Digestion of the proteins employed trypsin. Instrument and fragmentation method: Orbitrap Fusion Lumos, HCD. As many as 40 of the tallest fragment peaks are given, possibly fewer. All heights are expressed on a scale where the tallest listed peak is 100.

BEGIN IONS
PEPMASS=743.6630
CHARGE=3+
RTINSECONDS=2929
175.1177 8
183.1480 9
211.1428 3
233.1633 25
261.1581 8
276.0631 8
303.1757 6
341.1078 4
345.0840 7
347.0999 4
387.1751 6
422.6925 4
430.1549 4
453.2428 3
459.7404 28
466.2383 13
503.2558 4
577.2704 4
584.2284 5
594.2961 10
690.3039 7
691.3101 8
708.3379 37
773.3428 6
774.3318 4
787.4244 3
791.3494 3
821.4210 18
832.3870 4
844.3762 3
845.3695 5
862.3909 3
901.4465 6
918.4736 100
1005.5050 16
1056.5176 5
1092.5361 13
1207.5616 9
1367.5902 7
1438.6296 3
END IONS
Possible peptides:
* FIEDNATAC(+57.02)DSSPLNQYQR [almost certain, 99%]
Error: -5.9 ppm; Share of listed intensity explained: 91%; Cleavages seen: 14 of 18; Precursor neutral mass: 2227.967 Da; Order not shown by the fragments: F1-I2, E3-A6
Explained peaks:
| m/z | ion |
|---|---|
| 175.1177 | y1 |
| 183.1480 | internal-PL-CO |
| 211.1428 | internal-PL |
| 233.1633 | a2 |
| 261.1581 | b2 |
| 276.0631 | internal-C(+57.02)D |
| 303.1757 | y2 |
| 347.0999 | internal-AC(+57.02)D |
| 430.1549 | internal-EDNA |
| 453.2428 | internal-PLNQ |
| 459.7404 | y7 2+ |
| 466.2383 | y3 |
| 503.2558 | y8 2+ |
| 577.2704 | y4-NH3 |
| 594.2961 | y4 |
| 690.3039 | b6 |
| 691.3101 | y5-NH3 |
| 708.3379 | y5 |
| 773.3428 | b7-H2O |
| 774.3318 | b7-NH3 |
| 791.3494 | b7 |
| 821.4210 | y6 |
| 844.3762 | b8-H2O |
| 845.3695 | b8-NH3 |
| 862.3909 | b8 |
| 901.4465 | y7-NH3 |
| 918.4736 | y7 |
| 1005.5050 | y8 |
| 1092.5361 | y9 |
| 1207.5616 | y10 |
| 1367.5902 | y11 |
| 1438.6296 | y12 |